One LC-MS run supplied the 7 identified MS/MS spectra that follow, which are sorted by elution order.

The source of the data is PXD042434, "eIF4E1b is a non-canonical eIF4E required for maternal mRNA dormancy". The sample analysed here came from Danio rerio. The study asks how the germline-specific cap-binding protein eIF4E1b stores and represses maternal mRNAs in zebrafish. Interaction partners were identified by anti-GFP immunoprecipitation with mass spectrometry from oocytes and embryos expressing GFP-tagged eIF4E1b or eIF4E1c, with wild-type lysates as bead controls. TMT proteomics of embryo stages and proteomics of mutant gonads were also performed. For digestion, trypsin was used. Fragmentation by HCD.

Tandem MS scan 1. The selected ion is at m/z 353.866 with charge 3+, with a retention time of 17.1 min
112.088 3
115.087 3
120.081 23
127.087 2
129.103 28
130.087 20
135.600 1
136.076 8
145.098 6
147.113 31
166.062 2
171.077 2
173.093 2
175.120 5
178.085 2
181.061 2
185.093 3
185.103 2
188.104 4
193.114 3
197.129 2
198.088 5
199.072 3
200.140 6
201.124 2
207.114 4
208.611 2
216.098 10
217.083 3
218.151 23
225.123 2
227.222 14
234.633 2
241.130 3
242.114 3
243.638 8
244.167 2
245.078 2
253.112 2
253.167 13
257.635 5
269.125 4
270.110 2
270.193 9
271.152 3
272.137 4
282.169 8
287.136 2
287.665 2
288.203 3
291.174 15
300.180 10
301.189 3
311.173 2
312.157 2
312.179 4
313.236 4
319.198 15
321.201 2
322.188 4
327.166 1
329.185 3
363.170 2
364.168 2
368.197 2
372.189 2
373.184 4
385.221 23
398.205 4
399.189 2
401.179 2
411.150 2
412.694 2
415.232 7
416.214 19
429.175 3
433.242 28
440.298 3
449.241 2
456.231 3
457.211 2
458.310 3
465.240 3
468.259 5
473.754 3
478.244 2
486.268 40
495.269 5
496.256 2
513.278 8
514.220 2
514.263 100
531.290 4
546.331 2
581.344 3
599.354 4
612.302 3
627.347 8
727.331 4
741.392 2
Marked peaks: b4+ = 514.263 | a4+ = 486.268 | y1+ = 147.113 | y4+ = 433.242 | y1-H2O+ = 129.103 | y2+ = 218.151 | b3+ = 385.221 | y1-NH3+ = 130.087 | y4-NH3+ = 416.214 | y3+ = 319.198 | b2-NH3+ = 253.167 | NT internal = 216.098 | b2+ = 270.193 | b5+ = 627.347 | y4-H2O+ = 415.232 | TA-CO internal = 145.098 | y2-H2O+ = 200.140 | b4++ = 257.635 | NT-H2O internal = 198.088 | a5+ = 599.354 | NT-CO internal = 188.104 | NTA-H2O internal = 269.125 | RD internal = 272.137 | y8-NH3++ = 465.240 | DE-CO internal = 217.083 | y6-H2O++ = 329.185 | y3-H2O+ = 301.189 | y8++ = 473.754 | Imm-R-NH3 = 112.088 | b3++ = 193.114 | DE internal = 245.078 | TA internal = 173.093 | b4-H2O+ = 496.256 | b3-NH3+ = 368.197 | y2-NH3+ = 201.124 | y5+ = 546.331 | b6+ = 741.392 | RDE internal = 401.179 | NTA internal = 287.136 | y4-NH3++ = 208.611 | b2-NH3++ = 127.087 | b2++ = 135.600
Sequence: LRDEINTAK - confident, 99%

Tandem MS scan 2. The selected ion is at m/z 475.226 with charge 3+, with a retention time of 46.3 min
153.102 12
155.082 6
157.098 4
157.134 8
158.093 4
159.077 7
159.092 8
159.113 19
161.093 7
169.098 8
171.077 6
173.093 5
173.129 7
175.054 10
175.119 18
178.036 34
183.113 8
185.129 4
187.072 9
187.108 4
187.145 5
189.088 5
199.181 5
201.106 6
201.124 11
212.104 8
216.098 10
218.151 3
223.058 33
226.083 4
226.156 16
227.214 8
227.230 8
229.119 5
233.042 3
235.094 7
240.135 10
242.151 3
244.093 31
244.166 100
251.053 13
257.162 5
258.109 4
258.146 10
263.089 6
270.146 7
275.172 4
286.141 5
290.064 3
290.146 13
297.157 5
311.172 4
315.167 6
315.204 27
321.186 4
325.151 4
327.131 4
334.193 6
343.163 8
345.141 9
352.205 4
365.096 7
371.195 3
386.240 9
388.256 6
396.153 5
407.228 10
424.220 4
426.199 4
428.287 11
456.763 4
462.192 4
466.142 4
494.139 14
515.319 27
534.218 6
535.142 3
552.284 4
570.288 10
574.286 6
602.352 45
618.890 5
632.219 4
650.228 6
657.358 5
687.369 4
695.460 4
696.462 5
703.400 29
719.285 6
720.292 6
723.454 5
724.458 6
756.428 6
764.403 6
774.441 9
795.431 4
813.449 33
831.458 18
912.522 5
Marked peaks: y2+ = 244.166 | y6+ = 602.352 | y9-H2O+ = 813.449 | a2+ = 223.058 | GGE internal = 244.093 | y7+ = 703.400 | y3+ = 315.204 | y5+ = 515.319 | y9+ = 831.458 | y2-H2O+ = 226.156 | b5+ = 494.139 | b2+ = 251.053 | SL internal = 201.124 | y4+ = 428.287 | y9-H2O++ = 407.228 | TGG internal = 216.098 | TGGE internal = 345.141 | y8+ = 774.441 | GE internal = 187.072 | LA-CO internal = 157.134 | AP internal = 169.098 | SL-H2O internal = 183.113 | GGEV internal = 343.163 | b4+ = 365.096 | SL-CO internal = 173.129 | TS-CO internal = 161.093 | TG internal = 159.077 | b7+ = 650.228 | TS-H2O internal = 171.077 | y8-H2O+ = 756.428 | AT-H2O internal = 155.082 | EV internal = 229.119 | GEV internal = 286.141 | AT internal = 173.093 | y10-H2O+ = 912.522 | TS internal = 189.088 | a5+ = 466.142 | y7++ = 352.205 | y10-H2O++ = 456.763 | LA internal = 185.129 | b7-H2O+ = 632.219 | GGE-H2O internal = 226.083 | VG internal = 157.098 | b2-H2O+ = 233.042 | b3-H2O+ = 290.064
Sequence: C[+45.9877]TGGEVGATSSLAPK - probable, 90%

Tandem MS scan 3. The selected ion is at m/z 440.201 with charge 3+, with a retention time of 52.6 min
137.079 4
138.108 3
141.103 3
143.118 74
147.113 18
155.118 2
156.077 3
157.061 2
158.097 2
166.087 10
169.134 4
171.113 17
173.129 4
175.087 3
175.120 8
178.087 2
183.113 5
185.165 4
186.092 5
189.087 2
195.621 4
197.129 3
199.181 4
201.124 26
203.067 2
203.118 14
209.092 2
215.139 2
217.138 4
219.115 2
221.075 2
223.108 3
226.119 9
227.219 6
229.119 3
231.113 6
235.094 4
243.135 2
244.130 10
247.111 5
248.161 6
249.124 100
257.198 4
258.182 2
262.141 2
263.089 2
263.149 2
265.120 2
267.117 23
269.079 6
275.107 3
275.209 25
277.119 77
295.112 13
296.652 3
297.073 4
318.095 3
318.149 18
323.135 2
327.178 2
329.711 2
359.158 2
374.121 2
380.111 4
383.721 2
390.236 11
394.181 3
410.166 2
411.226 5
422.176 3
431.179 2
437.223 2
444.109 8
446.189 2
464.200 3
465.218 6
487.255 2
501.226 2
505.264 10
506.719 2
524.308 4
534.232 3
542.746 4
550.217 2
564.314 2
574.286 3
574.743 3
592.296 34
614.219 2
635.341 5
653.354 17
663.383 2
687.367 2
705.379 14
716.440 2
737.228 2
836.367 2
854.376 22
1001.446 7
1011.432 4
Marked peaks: a2+ = 143.118 | y5+ = 592.296 | y2+ = 275.209 | y7+ = 854.376 | y1+ = 147.113 | b3+ = 318.149 | b2+ = 171.113 | y6+ = 705.379 | y3+ = 390.236 | y4-H2O++ = 244.130 | y4+ = 505.264 | M[+15.9949]FC[+45.9877] internal = 444.109 | y8+ = 1001.446 | b4+ = 465.218 | y9-CH4SO++ = 542.746 | y2-H2O+ = 257.198 | y3++ = 195.621 | y9++ = 574.743 | y5-H2O+ = 574.286 | SDD internal = 318.095 | y5++ = 296.652 | VM[+15.9949]F internal = 394.181 | y2++ = 138.108 | b5-CH4SO+ = 550.217 | b5+ = 614.219 | y2-NH3+ = 258.182 | y7-H2O+ = 836.367 | a4+ = 437.223 | SDDK internal = 446.189 | y8++ = 501.226 | y6-H2O+ = 687.367 | LSDD internal = 431.179 | DDK internal = 359.158 | y4-H2O+ = 487.255
Sequence: AVM[+15.9949]FC[+45.9877]LSDDKK - probable, 90%

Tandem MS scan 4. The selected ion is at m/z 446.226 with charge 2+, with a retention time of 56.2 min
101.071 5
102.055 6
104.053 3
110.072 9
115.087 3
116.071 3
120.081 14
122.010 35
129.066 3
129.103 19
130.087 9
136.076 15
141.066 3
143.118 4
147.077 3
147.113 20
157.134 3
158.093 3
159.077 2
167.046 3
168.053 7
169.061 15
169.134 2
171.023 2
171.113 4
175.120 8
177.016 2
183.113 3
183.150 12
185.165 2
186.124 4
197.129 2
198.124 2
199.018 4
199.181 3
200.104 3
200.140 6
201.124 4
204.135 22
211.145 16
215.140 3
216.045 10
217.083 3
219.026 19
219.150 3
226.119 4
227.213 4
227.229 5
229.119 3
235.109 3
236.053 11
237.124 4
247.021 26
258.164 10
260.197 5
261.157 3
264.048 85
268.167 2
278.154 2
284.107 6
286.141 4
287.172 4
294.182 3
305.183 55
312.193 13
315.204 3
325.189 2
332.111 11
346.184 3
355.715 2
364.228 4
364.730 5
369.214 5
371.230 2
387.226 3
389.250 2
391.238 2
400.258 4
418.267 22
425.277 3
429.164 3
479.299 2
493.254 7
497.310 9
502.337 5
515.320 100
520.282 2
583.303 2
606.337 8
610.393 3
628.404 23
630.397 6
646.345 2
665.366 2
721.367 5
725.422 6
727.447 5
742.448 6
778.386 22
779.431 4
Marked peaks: y5+ = 515.320 | b2+ = 264.048 | y3+ = 305.183 | a1+ = 122.010 | b2-NH3+ = 247.021 | y6+ = 628.404 | y2+ = 204.135 | y4+ = 418.267 | y1+ = 147.113 | y1-H2O+ = 129.103 | LP internal = 211.145 | PLT internal = 312.193 | LP-CO internal = 183.150 | a2+ = 236.053 | y5++ = 258.164 | y1-NH3+ = 130.087 | y5-H2O+ = 497.310 | y7-NH3+ = 725.422 | y7+ = 742.448 | PLTG internal = 369.214 | y3-H2O+ = 287.172 | y4-H2O+ = 400.258 | y4-NH3++ = 201.124 | y2-H2O+ = 186.124 | y6-H2O+ = 610.393 | LT internal = 215.140 | TG-H2O internal = 141.066 | PLT-H2O internal = 294.182 | LPLT internal = 425.277 | NLP internal = 325.189 | LT-H2O internal = 197.129 | TG internal = 159.077
Sequence: C[+45.9877]NLPLTGK - probable, 90%

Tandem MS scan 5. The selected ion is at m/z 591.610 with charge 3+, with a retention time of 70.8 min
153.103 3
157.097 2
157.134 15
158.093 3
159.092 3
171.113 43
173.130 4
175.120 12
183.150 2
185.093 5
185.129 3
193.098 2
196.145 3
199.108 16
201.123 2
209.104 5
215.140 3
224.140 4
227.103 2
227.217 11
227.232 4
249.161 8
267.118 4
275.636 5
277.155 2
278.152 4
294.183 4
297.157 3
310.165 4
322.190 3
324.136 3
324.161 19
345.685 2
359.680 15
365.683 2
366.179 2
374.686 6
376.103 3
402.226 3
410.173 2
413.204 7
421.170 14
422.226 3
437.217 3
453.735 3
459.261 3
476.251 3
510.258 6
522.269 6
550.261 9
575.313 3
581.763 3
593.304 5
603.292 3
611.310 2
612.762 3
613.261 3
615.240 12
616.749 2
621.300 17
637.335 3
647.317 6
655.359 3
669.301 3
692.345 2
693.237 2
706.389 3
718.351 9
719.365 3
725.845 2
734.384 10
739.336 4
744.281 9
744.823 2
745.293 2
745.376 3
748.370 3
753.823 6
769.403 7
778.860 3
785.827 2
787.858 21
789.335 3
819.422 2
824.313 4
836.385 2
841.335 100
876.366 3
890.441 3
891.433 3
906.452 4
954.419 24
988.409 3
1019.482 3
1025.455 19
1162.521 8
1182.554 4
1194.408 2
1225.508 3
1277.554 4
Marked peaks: y6+ = 841.335 | a2+ = 171.113 | y7+ = 954.419 | y13++ = 787.858 | y8+ = 1025.455 | PSLDHA internal = 621.300 | b2+ = 199.108 | AL-CO internal = 157.134 | y6++ = 421.170 | y1+ = 175.120 | y4+ = 615.240 | y5+ = 744.281 | PSLDH internal = 550.261 | y9+ = 1162.521 | PSLD internal = 413.204 | b7++ = 374.686 | PPSLD internal = 510.258 | PPSLDH internal = 647.317 | b6-H2O+ = 593.304 | HA internal = 209.104 | PS internal = 185.093 | y10+ = 1277.554 | y12++ = 739.336 | SL-CO internal = 173.130 | y6-NH3+ = 824.313 | b3-H2O+ = 278.152 | y13-H2O++ = 778.860 | AL internal = 185.129 | LDHA internal = 437.217 | PEC[+45.9877] internal = 376.103 | y1-NH3+ = 158.093 | y9++ = 581.763 | HAL internal = 322.190 | b7+ = 748.370 | PE internal = 227.103 | PS-CO internal = 157.097 | y14++ = 836.385 | b6+ = 611.310 | SL internal = 201.123 | b7-H2O++ = 365.683 | LDH internal = 366.179
Sequence: TPPSLDHALPEC[+45.9877]YQR - probable, 90%

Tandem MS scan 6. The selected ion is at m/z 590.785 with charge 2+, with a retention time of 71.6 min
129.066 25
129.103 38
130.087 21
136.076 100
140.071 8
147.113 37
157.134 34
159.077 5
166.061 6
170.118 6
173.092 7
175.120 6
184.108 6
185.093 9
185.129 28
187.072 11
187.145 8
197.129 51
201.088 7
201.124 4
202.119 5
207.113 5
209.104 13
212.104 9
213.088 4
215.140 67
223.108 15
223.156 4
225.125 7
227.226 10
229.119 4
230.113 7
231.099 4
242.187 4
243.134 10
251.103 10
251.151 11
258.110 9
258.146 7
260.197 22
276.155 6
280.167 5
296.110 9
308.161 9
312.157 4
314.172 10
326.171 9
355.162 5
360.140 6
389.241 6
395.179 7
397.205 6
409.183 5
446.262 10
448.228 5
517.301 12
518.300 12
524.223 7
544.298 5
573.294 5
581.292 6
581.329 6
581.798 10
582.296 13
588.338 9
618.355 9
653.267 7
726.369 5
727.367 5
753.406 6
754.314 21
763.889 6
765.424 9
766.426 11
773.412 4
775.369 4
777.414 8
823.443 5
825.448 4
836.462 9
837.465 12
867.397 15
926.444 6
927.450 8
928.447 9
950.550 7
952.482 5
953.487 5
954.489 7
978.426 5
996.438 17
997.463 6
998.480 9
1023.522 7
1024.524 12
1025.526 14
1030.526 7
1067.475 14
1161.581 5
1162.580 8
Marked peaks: y1-H2O+ = 129.103 | y1+ = 147.113 | a2+ = 157.134 | b2+ = 185.129 | y1-NH3+ = 130.087 | y6+ = 754.314 | y8+ = 996.438 | y7+ = 867.397 | y9+ = 1067.475 | b3+ = 314.172 | y2+ = 296.110 | y5+ = 653.267 | y4+ = 524.223 | y3+ = 395.179 | TEE internal = 360.140 | y8-H2O+ = 978.426
Sequence: LAELTEEVC[+45.9877]K - probable, 90%

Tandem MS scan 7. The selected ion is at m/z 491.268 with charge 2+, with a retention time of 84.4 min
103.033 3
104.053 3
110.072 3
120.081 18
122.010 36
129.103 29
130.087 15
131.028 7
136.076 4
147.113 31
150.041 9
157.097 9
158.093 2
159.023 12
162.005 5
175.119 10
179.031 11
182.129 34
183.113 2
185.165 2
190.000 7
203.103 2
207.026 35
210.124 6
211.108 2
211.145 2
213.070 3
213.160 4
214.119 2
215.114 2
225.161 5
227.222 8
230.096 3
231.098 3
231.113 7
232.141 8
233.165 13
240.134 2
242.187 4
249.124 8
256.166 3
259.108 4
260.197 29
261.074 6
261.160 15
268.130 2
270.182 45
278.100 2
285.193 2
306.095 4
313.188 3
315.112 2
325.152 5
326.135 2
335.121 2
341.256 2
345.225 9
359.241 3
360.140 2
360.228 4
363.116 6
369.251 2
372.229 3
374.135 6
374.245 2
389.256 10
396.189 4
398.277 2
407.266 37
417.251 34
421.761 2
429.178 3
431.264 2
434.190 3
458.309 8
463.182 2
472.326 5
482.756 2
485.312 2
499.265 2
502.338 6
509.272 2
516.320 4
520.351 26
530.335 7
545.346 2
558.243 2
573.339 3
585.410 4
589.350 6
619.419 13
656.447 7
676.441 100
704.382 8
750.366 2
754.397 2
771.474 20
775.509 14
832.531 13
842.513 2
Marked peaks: y6+ = 676.441 | GVI internal = 270.182 | y3+ = 407.266 | a1+ = 122.010 | b2+ = 207.026 | GVIF internal = 417.251 | y1+ = 147.113 | y1-H2O+ = 129.103 | y2+ = 260.197 | y4+ = 520.351 | Imm-F = 120.081 | y1-NH3+ = 130.087 | IF internal = 261.160 | y7+ = 775.509 | y5+ = 619.419 | y8+ = 832.531 | IF-CO internal = 233.165 | a2+ = 179.031 | y3-H2O+ = 389.256 | GV internal = 157.097 | b4+ = 363.116 | y4-H2O+ = 502.338 | b3+ = 306.095 | VIF internal = 360.228 | VI internal = 213.160 | y2-H2O+ = 242.187 | VGV internal = 256.166 | GVGV internal = 313.188 | GVG internal = 214.119 | VI-CO internal = 185.165 | a4+ = 335.121 | a3+ = 278.100 | VGVI internal = 369.251 | parent-NH3++ = 482.756 | IFI internal = 374.245
Sequence: C[+45.9877]GVGVIFIK - probable, 90%